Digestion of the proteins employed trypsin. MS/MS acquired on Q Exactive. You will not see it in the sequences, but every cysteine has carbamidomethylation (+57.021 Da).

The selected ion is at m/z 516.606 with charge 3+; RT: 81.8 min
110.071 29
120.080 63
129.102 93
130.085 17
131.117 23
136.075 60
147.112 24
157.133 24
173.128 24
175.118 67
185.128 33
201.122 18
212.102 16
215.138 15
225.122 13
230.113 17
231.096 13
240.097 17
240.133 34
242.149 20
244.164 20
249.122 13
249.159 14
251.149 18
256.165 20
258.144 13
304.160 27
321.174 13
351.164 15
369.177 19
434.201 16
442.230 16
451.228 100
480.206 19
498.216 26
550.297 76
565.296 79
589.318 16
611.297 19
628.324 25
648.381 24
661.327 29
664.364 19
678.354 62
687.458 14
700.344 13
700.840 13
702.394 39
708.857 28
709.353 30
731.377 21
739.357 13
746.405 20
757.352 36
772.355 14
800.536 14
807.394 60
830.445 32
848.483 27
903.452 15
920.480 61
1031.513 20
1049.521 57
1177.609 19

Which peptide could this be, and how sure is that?
IQEKELEQVFER
Confidence in the match: secure, 99%

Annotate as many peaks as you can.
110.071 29 none
120.080 63 imm(F)
129.102 93 none
130.085 17 none
131.117 23 none
136.075 60 none
147.112 24 none
157.133 24 none
173.128 24 none
175.118 67 y1
185.128 33 none
201.122 18 none
212.102 16 none
215.138 15 none
225.122 13 b2-17
230.113 17 none
231.096 13 none
240.097 17 none
240.133 34 internal EK-18
242.149 20 b2
244.164 20 none
249.122 13 none
249.159 14 none
251.149 18 none
256.165 20 none
258.144 13 internal EK
304.160 27 y2
321.174 13 none
351.164 15 none
369.177 19 none
434.201 16 y3-17
442.230 16 none
451.228 100 y3
480.206 19 none
498.216 26 none
550.297 76 y4
565.296 79 none
589.318 16 none
611.297 19 b5-17
628.324 25 b5
648.381 24 none
661.327 29 y5-17
664.364 19 none
678.354 62 y5
687.458 14 none
700.344 13 none
700.840 13 none
702.394 39 none
708.857 28 y11-18^2+
709.353 30 y11-17^2+
731.377 21 none
739.357 13 none
746.405 20 none
757.352 36 none
772.355 14 none
800.536 14 none
807.394 60 y6
830.445 32 none
848.483 27 none
903.452 15 y7-17
920.480 61 y7
1031.513 20 y8-18
1049.521 57 y8
1177.609 19 y9

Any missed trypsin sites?
The count is 1, after K4.

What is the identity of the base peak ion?
The peak at m/z 451.228 belongs to y3, i.e. the last 3 residues (FER), charge 1+.

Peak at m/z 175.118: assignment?
m/z 175.118 = y1; the last residue (R), charge 1+.

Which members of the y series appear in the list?
y1, y2, y3, y4, y5, y6, y7, y8 and y9.